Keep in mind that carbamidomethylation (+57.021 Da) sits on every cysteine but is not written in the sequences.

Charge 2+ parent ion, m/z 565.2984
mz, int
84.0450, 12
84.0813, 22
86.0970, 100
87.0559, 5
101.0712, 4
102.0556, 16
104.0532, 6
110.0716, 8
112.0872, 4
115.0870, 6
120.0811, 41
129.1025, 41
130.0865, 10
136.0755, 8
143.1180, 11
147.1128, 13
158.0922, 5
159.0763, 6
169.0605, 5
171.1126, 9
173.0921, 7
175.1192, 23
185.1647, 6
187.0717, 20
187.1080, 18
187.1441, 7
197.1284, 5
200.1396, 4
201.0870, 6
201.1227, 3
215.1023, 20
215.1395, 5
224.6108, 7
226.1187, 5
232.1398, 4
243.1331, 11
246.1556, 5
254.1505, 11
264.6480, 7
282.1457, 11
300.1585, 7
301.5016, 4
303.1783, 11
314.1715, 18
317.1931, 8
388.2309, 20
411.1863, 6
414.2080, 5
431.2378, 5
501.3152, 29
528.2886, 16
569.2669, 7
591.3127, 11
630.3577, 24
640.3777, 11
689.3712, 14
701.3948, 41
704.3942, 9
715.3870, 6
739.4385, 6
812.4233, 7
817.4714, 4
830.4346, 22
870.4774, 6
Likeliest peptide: EGLEAELAAAR (confidence 99%)
Chemical formula: C47H80N14O18
Monoisotopic mass: 1128.5775 Da
Precursor mass error: +4.2 ppm
Bond coverage: 9 of 10
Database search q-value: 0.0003
Precursor neutral mass: 1128.582 Da
Order not shown by the fragments: E1-G2
Labelled peaks: {"immonium E-H2O": 84.0450, "immonium L/I": 86.0970, "a1": 102.0556, "immonium R-NH3": 112.0872, "internal GL-CO": 143.1180, "y1-NH3": 158.0922, "a2": 159.0763, "b2-H2O": 169.0605, "internal GL": 171.1126, "internal EA-CO": 173.0921, "y1": 175.1192, "b2": 187.0717, "internal EA": 201.0870, "internal LE-CO": 215.1395, "internal LE": 243.1331, "y2": 246.1556, "b3-H2O": 282.1457, "b3": 300.1585, "internal LEA": 314.1715, "y3": 317.1931, "y4": 388.2309, "b4-H2O": 411.1863, "y5": 501.3152, "y6": 630.3577, "y7": 701.3948, "y8-H2O": 812.4233, "y8": 830.4346}

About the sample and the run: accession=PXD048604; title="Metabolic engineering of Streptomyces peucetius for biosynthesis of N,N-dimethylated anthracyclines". Derived from Streptomyces peucetius subsp. caesius. Enzyme: trypsin. The fragmentation method was HCD, and the measurements were made on Q Exactive HF.